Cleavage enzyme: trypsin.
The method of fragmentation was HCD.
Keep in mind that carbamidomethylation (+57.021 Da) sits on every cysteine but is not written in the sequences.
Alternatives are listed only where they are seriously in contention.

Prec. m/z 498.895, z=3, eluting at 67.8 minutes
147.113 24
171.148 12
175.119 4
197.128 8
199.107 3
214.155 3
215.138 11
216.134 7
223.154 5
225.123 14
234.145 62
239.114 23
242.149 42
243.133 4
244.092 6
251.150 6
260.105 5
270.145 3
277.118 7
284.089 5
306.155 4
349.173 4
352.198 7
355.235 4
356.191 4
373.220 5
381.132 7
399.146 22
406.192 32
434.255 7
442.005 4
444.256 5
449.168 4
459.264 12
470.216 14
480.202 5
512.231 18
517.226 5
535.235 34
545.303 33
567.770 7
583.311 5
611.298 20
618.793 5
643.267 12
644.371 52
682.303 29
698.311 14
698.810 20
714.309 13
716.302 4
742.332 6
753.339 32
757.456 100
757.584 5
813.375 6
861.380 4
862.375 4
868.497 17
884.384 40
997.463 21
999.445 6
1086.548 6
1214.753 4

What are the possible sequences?
VCTHIMAFEGDSK, almost certain, 99%

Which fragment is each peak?
147.113,y1
216.134,y2-H2O
234.145,y2
260.105,b2
306.155,b5++
349.173,y3
352.198,int(THI)
381.132,int(CTH-H2O)
399.146,int(CTH)
406.192,y4
449.168,int(FEGD)
480.202,b4-H2O
512.231,int(CTHI)
517.226,y5-H2O
535.235,y5
567.770,y10++
611.298,b5
682.303,y6
698.311,y12++
698.810,y12++ isotope
742.332,b6
753.339,y7
813.375,b7
884.384,y8
997.463,y9
Likely co-fragmented peptide: IQIVTAPTR (2+, m/z 499.80): y1 175.119, b2 242.149, b3 355.235, y3 373.220, y4 444.256, y5 545.303, y6 644.371, y7 757.456